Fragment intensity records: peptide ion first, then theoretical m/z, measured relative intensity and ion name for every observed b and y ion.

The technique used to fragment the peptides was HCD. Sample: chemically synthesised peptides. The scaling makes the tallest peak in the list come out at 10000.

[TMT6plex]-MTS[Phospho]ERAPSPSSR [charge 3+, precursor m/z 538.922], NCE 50
[175.119,10000] y1
[223.622,900] y4^2
[262.151,1300] y2
[315.664,900] y6^2
[349.183,900] y3
[361.211,4099] b1
[446.236,5698] y4
[462.258,800] b2
[533.268,3401] y5
[630.321,7500] y6
[701.358,2900] y7

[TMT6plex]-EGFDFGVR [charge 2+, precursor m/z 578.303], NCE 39
[175.119,6099] y1
[274.187,200] y2
[359.213,1600] b1
[416.234,900] b2
[478.277,10000] y4
[563.303,1100] b3
[593.304,400] y5
[678.330,8198] b4
[740.373,100] y6
[797.394,1600] y7
[825.398,900] b5
[882.419,3101] b6
[981.488,700] b7

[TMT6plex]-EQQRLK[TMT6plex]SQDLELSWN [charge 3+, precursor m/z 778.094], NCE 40
[133.061,2100] y1
[319.140,1200] y2
[359.213,1700] b1
[386.219,600] b4^2
[406.172,200] y3
[487.271,900] b2
[615.330,500] b3
[621.390,700] b6^2
[664.906,500] b7^2
[728.935,800] b8^2
[771.431,300] b4
[786.449,10000] b9^2
[842.991,1801] b10^2
[884.515,400] b5
[907.512,5000] b11^2
[964.054,700] b12^2
[1007.570,300] b13^2

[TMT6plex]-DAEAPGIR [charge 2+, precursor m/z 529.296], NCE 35
[175.119,5698] y1
[288.203,4900] y2
[345.197,10000] b1
[416.234,800] b2
[442.277,600] y4
[513.314,3301] y5
[545.277,2300] b3
[616.314,2900] b4
[642.357,300] y6
[713.394,7900] y7
[770.388,2600] b6
[883.472,1200] b7

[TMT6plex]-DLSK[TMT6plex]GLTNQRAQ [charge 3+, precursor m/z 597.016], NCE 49
[147.076,2200] y1
[218.114,1100] y2
[345.197,10000] b1
[374.215,700] y3
[451.789,900] b4^2
[458.281,1899] b2
[480.300,2800] b5^2
[502.273,300] y4
[536.842,900] b6^2
[545.313,1100] b3
[616.316,300] y5
[644.387,400] b8^2
[708.417,100] b9^2
[717.364,200] y6
[887.469,500] y8

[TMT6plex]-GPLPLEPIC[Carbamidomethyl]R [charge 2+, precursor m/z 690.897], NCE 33
[175.119,5000] y1
[287.192,5000] b1
[335.150,800] y2
[384.244,800] b2
[442.737,600] y7^2
[497.328,6802] b3
[545.286,10000] y4
[594.381,300] b4
[674.329,800] y5
[707.465,2400] b5
[787.413,300] y6
[836.508,7598] b6
[884.466,3999] y7
[933.561,300] b7
[997.550,200] y8
[1046.645,900] b8
[1094.603,1801] y9
[1206.675,500] b9

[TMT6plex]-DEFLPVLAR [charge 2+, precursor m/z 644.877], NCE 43
[175.119,6899] y1
[246.156,1000] y2
[345.197,3799] b1
[359.240,900] y3
[474.240,4399] b2
[555.361,2800] y5
[621.308,7700] b3
[668.445,600] y6
[734.392,10000] b4
[815.514,1400] y7
[831.445,1000] b5
[930.513,2300] b6
[944.556,3899] y8
[1114.635,900] b8

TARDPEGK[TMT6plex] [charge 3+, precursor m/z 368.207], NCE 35
[165.100,200] b3^2
[173.092,600] b2
[188.642,200] y1^2
[217.152,100] y2^2
[222.614,3101] b4^2
[271.140,300] b5^2
[329.193,1200] b3
[330.200,600] y4^2
[376.276,2500] y1
[433.297,10000] y2
[444.220,5498] b4
[465.764,700] y6^2
[501.283,1300] y7^2
[541.273,1899] b5
[562.340,1300] y3
[659.393,1000] y4
[670.315,100] b6
[774.419,300] y5

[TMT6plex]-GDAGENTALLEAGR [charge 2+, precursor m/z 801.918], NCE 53
[175.119,6201] y1
[232.140,1200] y2
[287.192,2000] b1
[303.178,4199] y3
[402.219,10000] b2
[432.220,700] y4
[473.256,3201] b3
[530.277,4900] b4
[545.304,500] y5
[659.320,6201] b5
[729.425,300] y7
[773.363,3799] b6
[874.410,1200] b7
[944.516,100] y9
[945.448,700] b8
[1201.617,200] y12

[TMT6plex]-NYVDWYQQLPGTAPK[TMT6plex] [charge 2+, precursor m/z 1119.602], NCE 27
[344.213,600] b1
[376.276,500] y1
[473.328,7002] y2
[507.276,1000] b2
[544.366,1700] y3
[606.345,1500] b3
[645.413,400] y4
[702.435,400] y5
[721.372,4500] b4
[799.488,10000] y6
[907.451,1400] b5
[912.572,1400] y7
[1040.630,700] y8
[1070.514,1300] b6
[1168.689,600] y9
[1198.573,900] b7
[1326.632,1500] b8
[1331.752,500] y10
[1439.716,3000] b9
[1517.831,800] y11
[1632.858,200] y12
[1694.838,100] b12
[1765.875,300] b13